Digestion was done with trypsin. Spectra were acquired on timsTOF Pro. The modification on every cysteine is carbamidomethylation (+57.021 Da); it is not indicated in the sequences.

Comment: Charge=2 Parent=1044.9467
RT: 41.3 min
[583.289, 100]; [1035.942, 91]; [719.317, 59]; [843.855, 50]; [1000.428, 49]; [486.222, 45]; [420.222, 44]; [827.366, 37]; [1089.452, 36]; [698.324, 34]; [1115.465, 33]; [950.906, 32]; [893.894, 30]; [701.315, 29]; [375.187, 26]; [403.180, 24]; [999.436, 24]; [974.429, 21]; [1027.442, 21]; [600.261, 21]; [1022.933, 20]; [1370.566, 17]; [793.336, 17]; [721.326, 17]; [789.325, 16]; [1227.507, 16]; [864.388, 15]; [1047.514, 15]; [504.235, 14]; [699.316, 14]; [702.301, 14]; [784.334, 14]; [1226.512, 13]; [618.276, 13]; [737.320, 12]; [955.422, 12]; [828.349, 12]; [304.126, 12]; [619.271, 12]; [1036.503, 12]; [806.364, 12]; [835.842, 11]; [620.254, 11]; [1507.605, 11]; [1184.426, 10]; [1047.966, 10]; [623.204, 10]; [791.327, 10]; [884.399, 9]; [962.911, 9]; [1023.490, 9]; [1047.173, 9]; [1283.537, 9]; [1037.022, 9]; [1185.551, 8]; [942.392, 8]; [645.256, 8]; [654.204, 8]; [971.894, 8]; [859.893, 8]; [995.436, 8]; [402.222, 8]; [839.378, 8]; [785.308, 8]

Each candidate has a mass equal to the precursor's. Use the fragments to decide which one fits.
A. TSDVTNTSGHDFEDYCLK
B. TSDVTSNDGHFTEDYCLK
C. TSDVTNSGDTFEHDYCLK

Answer: A, TSDVTNTSGHDFEDYCLK.

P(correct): 99%
What each peak is:
a4: 375.19
b4: 403.18
y3: 420.22
b5-H2O: 486.22
b5: 504.24
y4: 583.29
b6-H2O: 600.26
b6: 618.28
y5: 698.32
b7-H2O: 701.32
b7-NH3: 702.30
b7: 719.32
y13-H2O²⁺: 784.33
b8-NH3: 789.33
y13²⁺: 793.34
b8: 806.36
y6: 827.37
y14²⁺: 843.86
y15-H2O²⁺: 884.40
y16-NH3²⁺: 942.39
y16²⁺: 950.91
b17²⁺: 971.89
y7: 974.43
b10: 1000.43
precursor-H2O²⁺: 1035.94
y8: 1089.45
b11: 1115.47
y9: 1226.51
y9+i: 1227.51
y10: 1283.54
y11: 1370.57